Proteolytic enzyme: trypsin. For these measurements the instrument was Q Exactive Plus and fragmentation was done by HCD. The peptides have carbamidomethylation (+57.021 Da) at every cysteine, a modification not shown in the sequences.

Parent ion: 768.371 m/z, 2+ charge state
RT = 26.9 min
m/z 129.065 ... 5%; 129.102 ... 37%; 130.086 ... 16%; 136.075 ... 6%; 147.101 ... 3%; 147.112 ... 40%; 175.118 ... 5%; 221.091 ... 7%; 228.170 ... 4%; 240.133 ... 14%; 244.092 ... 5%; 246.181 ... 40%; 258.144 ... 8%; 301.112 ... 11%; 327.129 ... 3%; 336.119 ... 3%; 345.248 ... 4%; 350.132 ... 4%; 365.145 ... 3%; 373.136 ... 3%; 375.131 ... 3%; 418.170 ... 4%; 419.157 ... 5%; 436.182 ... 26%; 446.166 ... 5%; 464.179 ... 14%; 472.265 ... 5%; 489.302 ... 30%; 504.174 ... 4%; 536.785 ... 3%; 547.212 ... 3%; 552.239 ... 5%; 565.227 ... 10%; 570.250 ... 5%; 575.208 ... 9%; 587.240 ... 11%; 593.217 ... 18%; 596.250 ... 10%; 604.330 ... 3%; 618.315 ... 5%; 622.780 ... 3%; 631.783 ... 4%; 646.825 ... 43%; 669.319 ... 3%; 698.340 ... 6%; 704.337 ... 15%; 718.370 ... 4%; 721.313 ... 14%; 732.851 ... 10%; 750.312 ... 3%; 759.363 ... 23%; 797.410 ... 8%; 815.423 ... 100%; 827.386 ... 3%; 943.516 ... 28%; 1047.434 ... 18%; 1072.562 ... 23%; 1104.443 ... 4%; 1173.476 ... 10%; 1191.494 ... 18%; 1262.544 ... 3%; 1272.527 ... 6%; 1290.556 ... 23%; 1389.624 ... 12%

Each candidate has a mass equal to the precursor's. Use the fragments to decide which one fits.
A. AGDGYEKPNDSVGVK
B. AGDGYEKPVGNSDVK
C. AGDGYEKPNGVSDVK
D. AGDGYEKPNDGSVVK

AGDGYEKPNDGSVVK, listed as D. b and y ions matched: 23 for A, 20 for B, 21 for C and 26 for D.

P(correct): 99%
Assigned peaks:
- 129.07: b2
- 129.10: y1-H2O
- 130.09: y1-NH3
- 136.08: Y immonium
- 147.11: y1
- 221.09: int(GY)
- 228.17: y2-H2O
- 240.13: int(EK-H2O)
- 244.09: b3
- 246.18: y2
- 258.14: int(EK)
- 301.11: b4
- 327.13: int(PND)
- 336.12: int(DGY)
- 345.25: y3
- 350.13: int(GYE)
- 436.18: a5
- 446.17: b5-H2O
- 464.18: b5
- 472.27: y9²⁺
- 489.30: y5
- 536.79: y10²⁺
- 565.23: a6
- 570.25: int(PNDGSV)
- 575.21: b6-H2O
- 587.24: b12-H2O²⁺
- 593.22: b6
- 596.25: b12²⁺
- 604.33: y6
- 618.32: y11²⁺
- 646.83: y12²⁺
- 704.34: y13²⁺
- 718.37: y7
- 721.31: b7
- 732.85: y14²⁺
- 759.36: precursor-H2O²⁺
- 797.41: y8-H2O
- 815.42: y8
- 943.52: y9
- 1047.43: b10
- 1072.56: y10
- 1173.48: b12-H2O
- 1191.49: b12
- 1290.56: b13
- 1389.62: b14